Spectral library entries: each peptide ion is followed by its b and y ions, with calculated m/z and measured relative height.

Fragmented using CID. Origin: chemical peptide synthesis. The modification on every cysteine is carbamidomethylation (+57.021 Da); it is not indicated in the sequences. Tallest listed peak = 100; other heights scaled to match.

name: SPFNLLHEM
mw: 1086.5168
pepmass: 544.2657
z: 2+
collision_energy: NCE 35
x: [185.092, 265.126, 279.101, 332.160, 405.219, 416.160, 446.203, 452.223, 469.740, 500.750, 529.244, 559.287, 642.328, 672.372, 756.371, 809.430, 903.439, 938.473, 1000.492]
i: [15, 1, 8, 18, 23, 77, 19, 51, 100, 86, 91, 22, 43, 23, 53, 37, 46, 15, 1]
ion: ["b2", "y4^2", "y2", "b3", "b7^2", "y3", "b4", "y7^2", "b8^2", "y8^2", "y4", "b5", "y5", "b6", "y6", "b7", "y7", "b8", "y8"]

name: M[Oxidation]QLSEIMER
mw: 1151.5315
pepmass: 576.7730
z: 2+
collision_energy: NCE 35
x: [175.119, 276.101, 304.162, 339.168, 389.185, 435.202, 439.226, 476.217, 503.255, 605.260, 677.329, 718.344, 764.361, 849.384, 877.445, 978.427, 1005.503]
i: [5, 29, 9, 4, 37, 24, 1, 8, 3, 6, 19, 10, 100, 4, 67, 6, 5]
ion: ["y1", "b2", "y2", "y5^2", "b3", "y3", "y7^2", "b4", "y8^2", "b5", "y5", "b6", "y6", "b7", "y7", "b8", "y8"]

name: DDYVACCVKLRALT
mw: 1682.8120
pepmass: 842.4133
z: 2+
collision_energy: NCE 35
x: [304.187, 394.124, 460.288, 480.787, 493.193, 556.231, 560.802, 564.230, 573.372, 596.320, 645.855, 690.824, 701.467, 724.261, 726.342, 727.386, 782.884, 784.900, 800.535, 884.291, 960.566, 983.360, 1111.455, 1120.597, 1191.634, 1224.539, 1290.702, 1380.640, 1451.677, 1453.765, 1564.761]
i: [1, 38, 31, 2, 19, 1, 11, 16, 38, 24, 14, 66, 40, 11, 46, 100, 65, 37, 16, 8, 31, 16, 3, 43, 65, 25, 8, 1, 1, 1, 1]
ion: ["y3", "b3", "y4", "y8^2", "b4", "b9^2", "y9^2", "b5", "y5", "y10^2", "y11^2", "b11^2", "y6", "b6", "b12^2", "y12^2", "b13^2", "y13^2", "y7", "b7", "y8", "b8", "b9", "y9", "y10", "b10", "y11", "b11", "b12", "y12", "b13"]

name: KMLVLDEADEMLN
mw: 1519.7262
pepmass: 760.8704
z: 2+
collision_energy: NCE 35
x: [246.145, 260.143, 373.227, 377.185, 415.228, 472.295, 506.228, 508.260, 572.781, 585.379, 621.255, 638.302, 692.292, 694.844, 700.406, 821.335, 829.449, 900.486, 936.362, 1015.513, 1049.446, 1144.555, 1148.514, 1261.598, 1275.596, 1388.680, 1392.639]
i: [9, 3, 11, 9, 2, 43, 8, 2, 21, 40, 13, 77, 15, 100, 23, 14, 22, 23, 20, 15, 27, 35, 11, 15, 75, 30, 23]
ion: ["y2", "b2", "b3", "y3", "b7^2", "b4", "y4", "b9^2", "b10^2", "b5", "y5", "b11^2", "y6", "b12^2", "b6", "y7", "b7", "b8", "y8", "b9", "y9", "b10", "y10", "y11", "b11", "b12", "y12"]

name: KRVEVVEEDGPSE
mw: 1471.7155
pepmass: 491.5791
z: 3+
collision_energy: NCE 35
x: [143.105, 148.060, 235.092, 257.161, 285.203, 306.695, 332.145, 356.229, 384.272, 389.167, 420.751, 485.272, 504.194, 513.314, 542.785, 571.296, 612.383, 619.822, 633.236, 663.338, 672.818, 711.451, 762.279, 840.494, 861.347, 969.536, 1084.563, 1141.585]
i: [1, 9, 3, 1, 1, 1, 2, 5, 1, 2, 3, 6, 1, 1, 8, 11, 4, 9, 1, 100, 13, 1, 1, 1, 1, 1, 1, 1]
ion: ["b2^2", "y1", "y2", "b4^2", "b2", "b5^2", "y3", "b6^2", "b3", "y4", "b7^2", "b8^2", "y5", "b4", "b9^2", "b10^2", "b5", "b11^2", "y6", "b12^2", "y12^2", "b6", "y7", "b7", "y8", "b8", "b9", "b10"]

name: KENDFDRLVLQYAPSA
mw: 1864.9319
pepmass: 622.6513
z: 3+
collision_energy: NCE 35
x: [177.087, 244.111, 258.145, 274.140, 345.177, 372.188, 375.159, 453.209, 487.215, 508.240, 559.285, 559.322, 615.828, 616.835, 634.283, 636.299, 679.857, 690.370, 747.883, 749.310, 749.383, 761.388, 796.907, 845.433, 848.451, 869.426, 888.949, 905.411, 961.535, 1018.495, 1117.564, 1117.636, 1230.648, 1232.663]
i: [1, 1, 1, 12, 1, 1, 1, 1, 1, 1, 1, 1, 1, 1, 1, 1, 3, 1, 1, 1, 1, 8, 100, 1, 1, 1, 6, 1, 1, 1, 1, 1, 1, 1]
ion: ["y2", "b4^2", "b2", "y3", "y4", "b3", "b6^2", "b7^2", "b4", "y5", "b9^2", "y10^2", "b10^2", "y11^2", "b5", "y6", "b11^2", "y12^2", "y13^2", "b6", "y7", "b12^2", "b13^2", "b14^2", "y8", "y15^2", "b15^2", "b7", "y9", "b8", "b9", "y10", "b10", "y11"]

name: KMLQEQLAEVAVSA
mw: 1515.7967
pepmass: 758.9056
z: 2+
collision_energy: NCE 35
x: [260.143, 276.155, 347.193, 373.227, 436.239, 446.261, 471.758, 501.285, 536.279, 575.304, 585.813, 621.332, 630.328, 646.341, 670.866, 714.382, 759.425, 871.471, 887.483, 942.508, 1016.526, 1071.550, 1144.584, 1170.619, 1241.656, 1257.668, 1340.724, 1388.709]
i: [1, 3, 6, 1, 1, 4, 2, 5, 1, 4, 19, 94, 6, 5, 100, 56, 1, 7, 2, 10, 1, 10, 1, 22, 16, 1, 3, 1]
ion: ["b2", "y3", "y4", "b3", "b7^2", "y5", "b8^2", "b4", "b9^2", "y6", "b10^2", "b11^2", "b5", "y7", "b12^2", "b13^2", "y8", "b7", "y9", "b8", "y10", "b9", "y11", "b10", "b11", "y12", "b12", "y13"]

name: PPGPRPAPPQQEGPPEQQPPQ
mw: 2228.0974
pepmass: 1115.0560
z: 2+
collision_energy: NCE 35
x: [341.182, 349.187, 469.241, 498.275, 505.288, 562.304, 597.299, 602.341, 655.336, 673.378, 703.862, 726.342, 752.389, 770.431, 816.910, 823.394, 867.484, 880.939, 920.447, 940.966, 944.969, 977.469, 989.492, 995.542, 1106.511, 1123.601, 1234.570, 1252.643, 1309.665, 1406.718, 1459.681, 1503.770, 1556.734, 1632.813, 1724.824, 1760.871, 1880.925, 1888.930, 1977.978]
i: [27, 1, 2, 1, 4, 2, 1, 1, 1, 18, 1, 1, 1, 3, 5, 3, 3, 13, 23, 1, 100, 20, 5, 9, 11, 6, 3, 45, 26, 4, 1, 1, 24, 15, 5, 12, 1, 51, 1]
ion: ["y3", "b4", "y4", "b10^2", "b5", "b11^2", "y5", "b6", "b13^2", "b7", "b14^2", "y6", "b15^2", "b8", "b16^2", "y7", "b9", "b17^2", "y8", "y17^2", "b18^2", "y9", "y18^2", "b10", "y10", "b11", "y11", "b12", "b13", "b14", "y13", "b15", "y14", "b16", "y16", "b17", "y17", "b18", "y18"]

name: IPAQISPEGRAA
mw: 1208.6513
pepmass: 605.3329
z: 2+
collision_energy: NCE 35
x: [211.144, 282.181, 300.659, 317.193, 344.175, 374.215, 410.240, 464.746, 500.265, 503.257, 523.324, 525.291, 548.791, 560.809, 600.310, 610.356, 687.342, 800.426, 836.451, 893.473, 928.485, 999.522, 1049.574, 1096.575]
i: [4, 4, 1, 2, 2, 29, 39, 4, 1, 3, 31, 10, 100, 25, 21, 1, 100, 50, 11, 1, 17, 19, 1, 3]
ion: ["b2", "b3", "y6^2", "y3", "y7^2", "y4", "b4", "y9^2", "y10^2", "y5", "b5", "b10^2", "y11^2", "b11^2", "y6", "b6", "y7", "y8", "b8", "b9", "y9", "y10", "b10", "y11"]

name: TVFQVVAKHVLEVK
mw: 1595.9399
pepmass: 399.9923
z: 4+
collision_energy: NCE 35
x: [147.113, 188.116, 201.123, 242.150, 244.658, 246.181, 284.848, 294.192, 308.527, 337.531, 341.550, 348.192, 362.721, 375.224, 408.248, 417.259, 426.769, 437.263, 451.263, 462.287, 466.282, 476.250, 484.285, 488.308, 499.305, 505.793, 511.821, 555.327, 561.356, 575.319, 587.376, 611.869, 625.385, 674.387, 676.390, 724.435, 852.530, 873.519, 923.567]
i: [1, 1, 6, 1, 1, 2, 1, 1, 1, 1, 1, 1, 1, 1, 1, 1, 1, 1, 1, 1, 100, 1, 1, 1, 5, 1, 2, 1, 2, 1, 1, 1, 1, 1, 1, 1, 1, 1, 1]
ion: ["y1", "y3^2", "b2", "y6^3", "y4^2", "y2", "y7^3", "y5^2", "y8^3", "b9^3", "y9^3", "b3", "y6^2", "y3", "b11^3", "y11^3", "y7^2", "b8^2", "b12^3", "y8^2", "y12^3", "b4", "b13^3", "y4", "y13^3", "b9^2", "y9^2", "b10^2", "y10^2", "b5", "y5", "b11^2", "y11^2", "b6", "b12^2", "y6", "y7", "b8", "y8"]